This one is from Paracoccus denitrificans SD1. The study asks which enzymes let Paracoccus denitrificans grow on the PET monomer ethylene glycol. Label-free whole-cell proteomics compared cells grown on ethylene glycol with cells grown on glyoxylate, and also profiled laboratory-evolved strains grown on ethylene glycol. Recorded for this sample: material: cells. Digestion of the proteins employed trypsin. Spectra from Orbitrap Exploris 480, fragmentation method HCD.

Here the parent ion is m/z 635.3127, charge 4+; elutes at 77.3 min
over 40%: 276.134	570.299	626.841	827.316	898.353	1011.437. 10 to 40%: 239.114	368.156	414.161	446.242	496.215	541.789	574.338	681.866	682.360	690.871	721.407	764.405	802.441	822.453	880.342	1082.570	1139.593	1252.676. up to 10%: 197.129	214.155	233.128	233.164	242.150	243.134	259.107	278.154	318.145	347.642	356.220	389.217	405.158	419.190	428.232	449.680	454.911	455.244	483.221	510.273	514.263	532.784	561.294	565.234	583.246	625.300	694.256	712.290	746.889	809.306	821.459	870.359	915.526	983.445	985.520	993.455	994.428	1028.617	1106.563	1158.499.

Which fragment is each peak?
278.154 y2 +MK, 446.242 y4 +PA, 574.338 y5 +K, 721.407 y6 +F, 822.453 y7 +T, 985.520 y8 +Y, 1082.570 y9 +P, 541.789 y9(2+), 1139.593 y10 +G, 570.299 y10(2+), 1252.676 y11 +L, 626.841 y11(2+), 690.871 y12(2+) +Q, 764.405 y13(2+) +F, 239.114 b2 +TH, 368.156 b3 +E, 496.215 b4 +Q, 583.246 b5 +S, 712.290 b6 +E, 827.316 b7 +D, 414.161 b7(2+), 898.353 b8 +A, 449.680 b8(2+), 1011.437 b9 +I, 1158.499 b10 +F, 428.232 y4-H2O, 532.784 y9-H2O(2+), 561.294 y10-H2O(2+), 681.866 y12-H2O(2+), 682.360 y12-NH3(2+), 565.234 b5-H2O, 347.642 b6-H2O(2+), 809.306 b7-H2O, 405.158 b7-H2O(2+), 880.342 b8-H2O, 870.359 a8, 983.445 a9, 214.155 int QL-CO, 242.150 int QL, 276.134 int FQ, 318.145 int GPY, 389.217 int IFQ, 419.190 int GPYT

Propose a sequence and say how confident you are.
1) THEQSEDAIFQLGPYTFKPAMK, high